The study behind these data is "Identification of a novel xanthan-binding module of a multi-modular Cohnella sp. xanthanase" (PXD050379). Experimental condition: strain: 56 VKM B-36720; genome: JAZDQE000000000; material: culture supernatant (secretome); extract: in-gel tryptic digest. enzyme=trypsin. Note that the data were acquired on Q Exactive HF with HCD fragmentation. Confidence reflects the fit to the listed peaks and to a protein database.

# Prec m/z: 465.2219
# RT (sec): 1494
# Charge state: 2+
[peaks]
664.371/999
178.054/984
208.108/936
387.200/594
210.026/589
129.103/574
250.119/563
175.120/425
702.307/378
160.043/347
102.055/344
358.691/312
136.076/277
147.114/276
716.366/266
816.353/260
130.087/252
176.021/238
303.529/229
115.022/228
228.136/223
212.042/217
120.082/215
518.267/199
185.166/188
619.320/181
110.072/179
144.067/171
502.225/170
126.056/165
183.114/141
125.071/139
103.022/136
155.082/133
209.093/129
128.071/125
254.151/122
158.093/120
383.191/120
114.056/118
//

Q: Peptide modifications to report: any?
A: No, nothing to report.

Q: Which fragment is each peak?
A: 175.120 = y1; 387.200 = y3; 502.225 = y4; 702.307 = y6; 816.353 = y7; 228.136 = b2; 158.093 = y1-NH3; 102.055 = E immonium

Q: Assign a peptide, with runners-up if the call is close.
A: INAEDPDR
Conf.: 98%

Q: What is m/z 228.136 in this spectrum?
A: The ion b2 accounts for m/z 228.136: the first 2 residues (IN), charge 1+.

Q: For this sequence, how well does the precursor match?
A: The computed m/z is 465.2198; the error is therefore +4.5 ppm.